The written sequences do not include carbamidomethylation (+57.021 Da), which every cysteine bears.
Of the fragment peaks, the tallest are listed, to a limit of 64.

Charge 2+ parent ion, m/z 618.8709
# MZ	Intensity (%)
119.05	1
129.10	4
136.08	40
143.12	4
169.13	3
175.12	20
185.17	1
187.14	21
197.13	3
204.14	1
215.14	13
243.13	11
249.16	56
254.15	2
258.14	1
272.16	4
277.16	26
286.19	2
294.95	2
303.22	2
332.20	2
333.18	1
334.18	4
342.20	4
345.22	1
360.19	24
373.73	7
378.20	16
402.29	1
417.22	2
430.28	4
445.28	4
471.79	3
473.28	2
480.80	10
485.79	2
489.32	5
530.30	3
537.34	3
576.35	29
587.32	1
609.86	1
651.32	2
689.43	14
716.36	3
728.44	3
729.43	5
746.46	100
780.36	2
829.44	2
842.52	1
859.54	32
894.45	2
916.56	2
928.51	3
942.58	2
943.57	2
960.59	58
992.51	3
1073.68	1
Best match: YLTIGLSSVKR
P(correct): 99%
Mods: none; Molecular formula: C56H97N15O16; Theoretical neutral mass: 1235.7238 Da; Precursor error: +2.8 ppm; Explained intensity: 88%; Cleavages seen: 10 of 10; Protein: Alpha-1,3-mannosyl-glycoprotein 4-beta-N-acetylglucosaminyltransferase C (MGAT4C, Q9UBM8); Protein positions: 100-110; Observed mass: 1235.727 Da; Residues whose order the peaks leave open: none
Ion assignments: y1+ 175.12, y2+ 303.22, y3+ 402.29, y4+ 489.32, y5+ 576.35, y6+ 689.43, y6++ 345.22, y7+ 746.46, y7++ 373.73, y8+ 859.54, y8++ 430.28, y9+ 960.59, y9++ 480.80, y10+ 1073.68, y10++ 537.34, b2+ 277.16, b3+ 378.20, y2-NH3+ 286.19, y7-H2O+ 728.44, y7-NH3+ 729.43, y9-H2O+ 942.58, y9-H2O++ 471.79, b3-H2O+ 360.19, b4-H2O+ 473.28, b5-H2O+ 530.30, a2+ 249.16, precursor-H2O++ 609.86, internal-LT-CO 187.14, internal-LT-H2O 197.13, internal-LT 215.14, internal-TIG-H2O 254.15, internal-GLS 258.14, internal-TIG 272.16, Imm-Y 136.08

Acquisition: The sample analysed here came from Homo sapiens. Proteolytic enzyme: trypsin. The experiment used HCD for fragmentation.